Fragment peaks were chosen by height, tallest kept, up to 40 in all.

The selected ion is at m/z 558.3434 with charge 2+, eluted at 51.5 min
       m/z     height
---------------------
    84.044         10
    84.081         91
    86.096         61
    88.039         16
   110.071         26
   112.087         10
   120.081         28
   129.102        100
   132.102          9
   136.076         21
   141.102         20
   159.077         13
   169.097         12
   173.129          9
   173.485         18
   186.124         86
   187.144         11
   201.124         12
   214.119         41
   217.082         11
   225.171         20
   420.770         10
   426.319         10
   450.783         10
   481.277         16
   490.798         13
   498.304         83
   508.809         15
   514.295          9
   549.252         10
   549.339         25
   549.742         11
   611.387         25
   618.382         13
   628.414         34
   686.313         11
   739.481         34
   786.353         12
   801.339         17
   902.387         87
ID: RILDLKTGTV (90%)
Modifications: none
Mass error: +1.1 ppm
Explained intensity: 38%
Order not shown by the fragments: R1-D4, G8-V10
Fragment matches: 84.081: imm. K-NH3, 86.096: imm. L/I, 88.039: imm. D, 112.087: imm. R-NH3, 201.124: y2-H2O, 420.770: b7++, 481.277: b4-NH3, 490.798: b9-H2O++, 498.304: b4, 549.339: parent-H2O++, 611.387: b5, 618.382: y6, 739.481: b6

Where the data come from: Material from Homo sapiens was analysed. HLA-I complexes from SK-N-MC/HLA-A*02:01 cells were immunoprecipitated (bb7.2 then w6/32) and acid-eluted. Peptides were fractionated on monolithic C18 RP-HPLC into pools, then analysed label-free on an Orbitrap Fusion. Recorded for this sample: run type: fraction series; strain: SK-N-MC expressing HLA-A*02:01; material: cells; health: Ewing sarcoma; treatment: interferon gamma; dose: 100 IU/mL; time: 24 h; extract: HLA class I peptides (bb7.2 immunoprecipitation); fraction: 9. No digest: the peptides were measured without adding a protease. MS instrument: Orbitrap Fusion | fragmentation: HCD.